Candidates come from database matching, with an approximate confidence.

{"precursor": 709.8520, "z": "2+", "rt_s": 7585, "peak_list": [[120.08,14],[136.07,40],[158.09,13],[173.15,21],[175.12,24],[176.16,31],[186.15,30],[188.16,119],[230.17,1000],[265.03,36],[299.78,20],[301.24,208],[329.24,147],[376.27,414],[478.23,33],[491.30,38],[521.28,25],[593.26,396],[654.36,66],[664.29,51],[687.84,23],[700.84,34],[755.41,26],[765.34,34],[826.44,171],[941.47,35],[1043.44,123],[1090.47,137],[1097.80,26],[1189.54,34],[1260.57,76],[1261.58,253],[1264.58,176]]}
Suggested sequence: (+229.16)-VC(+45.99)DATYDK(+229.16) 99%
PTMs: a TMT 6/10/11-plex tag on the N-terminus, methylthio (MMTS) blocking on C2 and a TMT 6/10/11-plex tag on K8
Formula: C55[13C]8H101N11[15N]2O19S2
Monoisotopic mass: 1417.6987 Da
Explained intensity: 77%
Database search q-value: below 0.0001
Stretches of unproven order: none
Ions assigned:
imm. Y: 136.07
intact tag: 230.17
int(C(+45.99)D): 265.03
a1: 301.24
b1: 329.24
y1: 376.27
b2: 478.23
y2: 491.30
b3: 593.26
y3: 654.36
b4: 664.29
prec-H2O 2+: 700.84
y4: 755.41
b5: 765.34
y5: 826.44
y6: 941.47
b7: 1043.44
y7: 1090.47

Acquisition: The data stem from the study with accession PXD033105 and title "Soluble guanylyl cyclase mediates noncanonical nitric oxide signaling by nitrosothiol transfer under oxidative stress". The study's record names Mus musculus and Rattus norvegicus. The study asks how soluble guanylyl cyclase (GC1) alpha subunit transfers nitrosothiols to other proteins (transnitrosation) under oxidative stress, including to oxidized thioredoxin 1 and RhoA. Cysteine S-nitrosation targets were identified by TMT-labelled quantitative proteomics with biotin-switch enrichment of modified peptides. Enzymatic digestion was performed using trypsin. Recorded on Q Exactive HF.